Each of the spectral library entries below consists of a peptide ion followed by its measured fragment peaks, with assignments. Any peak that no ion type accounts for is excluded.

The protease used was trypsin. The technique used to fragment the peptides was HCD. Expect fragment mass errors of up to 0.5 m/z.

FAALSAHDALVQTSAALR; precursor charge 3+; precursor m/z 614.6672
191.25|640 (a2)
219.22|362 (b2)
288.24|159 (y2)
290.27|388 (b3)
359.20|134 (y3)
430.34|136 (y4)
442.74|157 (b9++)
515.32|184 (y10++)
517.41|431 (y5)
618.46|999 (y6)
619.44|202 (y6 iso1)
706.95|137 (b14++)
746.47|883 (y7)
747.48|183 (y7 iso1)
828.54|141 (y8-NH3)
884.57|330 (b9)
885.57|175 (b9 iso1)
997.77|436 (b10)
998.66|227 (b10 iso1)
1029.72|195 (y10)
1030.57|134 (y10 iso1)
1096.61|237 (b11)
Confidence: 0.99

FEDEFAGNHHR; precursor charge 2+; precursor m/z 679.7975
175.29|196 (y1)
277.14|313 (b2)
392.13|548 (b3)
541.95|350 (y9++)
620.53|879 (y5)
621.62|139 (y5 iso1)
691.43|999 (y6)
838.74|436 (y7)
967.75|216 (y8)
1082.78|357 (y9)
1211.66|236 (y10)
Confidence: 0.99

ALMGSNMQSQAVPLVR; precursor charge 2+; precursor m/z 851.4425
157.25|97 (a2 or y1-H2O)
175.26|315 (y1)
185.17|200 (b2)
484.41|999 (y4)
782.45|147 (y7)
997.71|363 (y9)
1329.77|88 (y12)
1386.87|131 (y13)
Confidence: 0.99